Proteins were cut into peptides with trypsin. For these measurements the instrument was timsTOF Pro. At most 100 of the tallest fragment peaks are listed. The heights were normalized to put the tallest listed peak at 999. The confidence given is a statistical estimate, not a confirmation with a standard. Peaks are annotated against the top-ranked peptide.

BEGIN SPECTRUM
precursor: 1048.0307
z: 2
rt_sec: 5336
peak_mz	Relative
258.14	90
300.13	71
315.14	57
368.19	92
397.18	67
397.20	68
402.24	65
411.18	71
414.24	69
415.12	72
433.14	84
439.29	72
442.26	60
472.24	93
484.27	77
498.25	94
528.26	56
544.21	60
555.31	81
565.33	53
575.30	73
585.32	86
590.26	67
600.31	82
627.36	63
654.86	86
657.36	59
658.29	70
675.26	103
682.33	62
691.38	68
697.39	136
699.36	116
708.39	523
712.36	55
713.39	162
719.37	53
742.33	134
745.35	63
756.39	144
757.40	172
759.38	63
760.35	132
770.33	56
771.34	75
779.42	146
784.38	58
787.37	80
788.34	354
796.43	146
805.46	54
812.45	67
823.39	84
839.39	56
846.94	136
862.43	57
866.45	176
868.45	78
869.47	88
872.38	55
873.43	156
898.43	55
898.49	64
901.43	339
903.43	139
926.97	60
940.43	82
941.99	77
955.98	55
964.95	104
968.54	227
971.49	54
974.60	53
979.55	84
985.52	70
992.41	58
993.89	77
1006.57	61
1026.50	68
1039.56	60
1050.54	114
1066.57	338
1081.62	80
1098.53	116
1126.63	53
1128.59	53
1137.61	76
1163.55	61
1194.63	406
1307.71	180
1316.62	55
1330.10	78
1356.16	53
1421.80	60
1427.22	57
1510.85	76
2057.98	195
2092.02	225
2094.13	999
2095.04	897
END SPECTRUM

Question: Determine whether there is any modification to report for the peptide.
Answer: Nope.

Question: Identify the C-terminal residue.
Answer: Lysine [K].

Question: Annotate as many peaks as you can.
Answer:
397.20 y_3
433.14 int MGED
498.25 y_4
675.26 b_6
691.38 y_6-NH3
708.39 y_6
760.35 a_7
770.33 b_7-H2O
779.42 y_7
788.34 b_7
866.45 y_8
873.43 a_8
901.43 b_8
926.97 y_18^2
940.43 b_9-H2O
979.55 y_9
1066.57 y_10
1098.53 b_11-H2O
1137.61 y_11
1194.63 y_12
1307.71 y_13
1316.62 b_13
2095.04 precursor

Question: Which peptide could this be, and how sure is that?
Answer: ELMGEDILGASLSAPLTSYK
Estimated probability: 99%

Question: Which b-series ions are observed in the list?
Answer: b6, b7, b8 and b13.

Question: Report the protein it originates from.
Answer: Leucine--tRNA ligase, cytoplasmic (LARS1, A0A3S5ZPT9), residues 351 to 370.